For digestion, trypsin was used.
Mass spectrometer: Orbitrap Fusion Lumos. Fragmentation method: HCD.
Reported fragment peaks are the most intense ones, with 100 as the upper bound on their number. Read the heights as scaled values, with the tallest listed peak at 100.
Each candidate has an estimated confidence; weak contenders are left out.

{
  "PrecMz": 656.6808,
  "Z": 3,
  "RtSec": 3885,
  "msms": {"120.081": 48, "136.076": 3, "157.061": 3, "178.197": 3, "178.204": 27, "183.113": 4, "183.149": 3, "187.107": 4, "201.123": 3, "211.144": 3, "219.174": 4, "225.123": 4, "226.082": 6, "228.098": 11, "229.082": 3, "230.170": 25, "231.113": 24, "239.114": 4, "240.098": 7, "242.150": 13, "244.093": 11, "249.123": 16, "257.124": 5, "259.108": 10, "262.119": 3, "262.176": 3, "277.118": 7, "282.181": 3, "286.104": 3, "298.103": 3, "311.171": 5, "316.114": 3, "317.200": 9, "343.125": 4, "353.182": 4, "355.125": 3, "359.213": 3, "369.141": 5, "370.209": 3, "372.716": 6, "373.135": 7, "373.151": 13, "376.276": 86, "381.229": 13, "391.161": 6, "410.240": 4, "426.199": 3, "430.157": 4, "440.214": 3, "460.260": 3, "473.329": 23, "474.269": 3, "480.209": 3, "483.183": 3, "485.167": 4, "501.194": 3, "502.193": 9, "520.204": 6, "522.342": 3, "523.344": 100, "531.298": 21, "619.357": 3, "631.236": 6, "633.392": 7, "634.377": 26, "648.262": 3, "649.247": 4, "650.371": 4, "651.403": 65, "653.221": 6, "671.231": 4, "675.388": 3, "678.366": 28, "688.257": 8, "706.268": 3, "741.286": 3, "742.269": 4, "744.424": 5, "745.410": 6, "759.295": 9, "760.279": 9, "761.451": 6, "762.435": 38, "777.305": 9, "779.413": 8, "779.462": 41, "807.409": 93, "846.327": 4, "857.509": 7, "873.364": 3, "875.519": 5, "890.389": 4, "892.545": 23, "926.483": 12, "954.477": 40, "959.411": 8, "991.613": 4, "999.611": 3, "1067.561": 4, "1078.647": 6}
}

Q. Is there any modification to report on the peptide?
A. Yes, it carries a TMT 6/10/11-plex tag on K15.

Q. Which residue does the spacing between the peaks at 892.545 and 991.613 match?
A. Measured gap 99.068 versus residue mass 99.068: a match to valine (V).

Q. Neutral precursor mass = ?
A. It is 1967.021 Da, since (m/z − 1.00728) × 3 gives that value.

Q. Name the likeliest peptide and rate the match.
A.
1. EFNEEGALSVLQQFK(+229.16) | very high, 99%

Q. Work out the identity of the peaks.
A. 376.276 = y1 | 523.344 = y2 | 262.176 = y2²⁺ | 651.403 = y3 | 779.462 = y4 | 892.545 = y5 | 991.613 = y6 | 1078.647 = y7 | 277.118 = b2 | 391.161 = b3 | 520.204 = b4 | 649.247 = b5 | 706.268 = b6 | 777.305 = b7 | 890.389 = b8 | 633.392 = y3-H2O | 634.377 = y3-NH3 | 761.451 = y4-H2O | 762.435 = y4-NH3 | 875.519 = y5-NH3 | 259.108 = b2-H2O | 373.151 = b3-H2O | 502.193 = b4-H2O | 631.236 = b5-H2O | 688.257 = b6-H2O | 759.295 = b7-H2O | 760.279 = b7-NH3 | 873.364 = b8-NH3 | 959.411 = b9-H2O | 249.123 = a2 | 183.113 = int(LS-H2O) | 187.107 = int(SV) | 201.123 = int(LS) | 226.082 = int(NE-H2O) | 242.150 = int(LQ) | 244.093 = int(NE) | 257.124 = int(QQ) | 262.119 = int(FN) | 298.103 = int(EEG-H2O) | 316.114 = int(EEG) | 355.125 = int(NEE-H2O) | 370.209 = int(LQQ) | 373.135 = int(NEE) | 430.157 = int(NEEG) | 120.081 = imm(F) | 230.170 = tag ion

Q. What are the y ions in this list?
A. y1, y2, y3, y4, y5, y6 and y7.

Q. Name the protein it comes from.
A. Heterogeneous nuclear ribonucleoprotein Q (Hnrnpr, Q8VHM5), residues 70 to 84.

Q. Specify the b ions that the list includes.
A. b2, b3, b4, b5, b6, b7 and b8.